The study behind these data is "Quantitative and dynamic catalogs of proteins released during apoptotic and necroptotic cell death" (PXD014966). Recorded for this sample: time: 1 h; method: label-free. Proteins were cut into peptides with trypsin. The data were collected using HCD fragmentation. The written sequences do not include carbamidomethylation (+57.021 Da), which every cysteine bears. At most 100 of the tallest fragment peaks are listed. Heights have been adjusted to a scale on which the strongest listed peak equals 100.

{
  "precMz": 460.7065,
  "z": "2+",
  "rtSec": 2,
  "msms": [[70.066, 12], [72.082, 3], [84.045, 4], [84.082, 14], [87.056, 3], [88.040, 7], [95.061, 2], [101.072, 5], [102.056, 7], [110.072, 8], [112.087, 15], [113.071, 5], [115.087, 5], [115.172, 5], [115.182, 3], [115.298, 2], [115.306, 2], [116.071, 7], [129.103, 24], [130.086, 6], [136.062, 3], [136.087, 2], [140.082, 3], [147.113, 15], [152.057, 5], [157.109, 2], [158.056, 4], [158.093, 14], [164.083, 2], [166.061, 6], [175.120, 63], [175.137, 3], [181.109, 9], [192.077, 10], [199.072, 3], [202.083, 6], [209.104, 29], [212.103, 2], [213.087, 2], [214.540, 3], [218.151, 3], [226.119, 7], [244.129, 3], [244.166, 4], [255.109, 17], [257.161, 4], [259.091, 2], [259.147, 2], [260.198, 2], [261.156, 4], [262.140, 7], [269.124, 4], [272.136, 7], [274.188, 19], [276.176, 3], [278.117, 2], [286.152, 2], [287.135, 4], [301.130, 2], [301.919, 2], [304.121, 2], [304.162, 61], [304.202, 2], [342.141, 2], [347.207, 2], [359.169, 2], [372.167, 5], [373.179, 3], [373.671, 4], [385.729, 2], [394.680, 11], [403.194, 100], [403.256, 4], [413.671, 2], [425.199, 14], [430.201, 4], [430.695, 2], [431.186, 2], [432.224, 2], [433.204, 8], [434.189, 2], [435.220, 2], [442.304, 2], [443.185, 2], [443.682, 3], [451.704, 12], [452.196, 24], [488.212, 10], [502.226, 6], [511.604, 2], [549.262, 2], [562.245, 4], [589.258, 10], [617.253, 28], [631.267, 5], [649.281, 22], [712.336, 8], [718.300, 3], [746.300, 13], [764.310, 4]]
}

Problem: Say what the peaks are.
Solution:
175.120	y1
304.162	y2
433.204	y3
562.245	y4
649.281	y5
403.194	y6^2
272.136	b2
359.169	b3
488.212	b4
617.253	b5
746.300	b6
157.109	y1-H2O
158.093	y1-NH3
286.152	y2-H2O
287.135	y2-NH3
631.267	y5-H2O
394.680	y6-NH3^2
255.109	b2-NH3
342.141	b3-NH3
88.040	a1
589.258	a5
718.300	a6
451.704	p-H2O^2
452.196	p-NH3^2
259.091	internal EE
502.226	internal RSEE
84.045	Imm-E-H2O
102.056	Imm-E
112.087	Imm-R-NH3

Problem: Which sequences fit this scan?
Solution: DRSEEER
P(correct): 99%
Competing matches: none found

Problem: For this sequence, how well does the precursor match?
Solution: Error in ppm: -1.2 (calculated m/z 460.7070).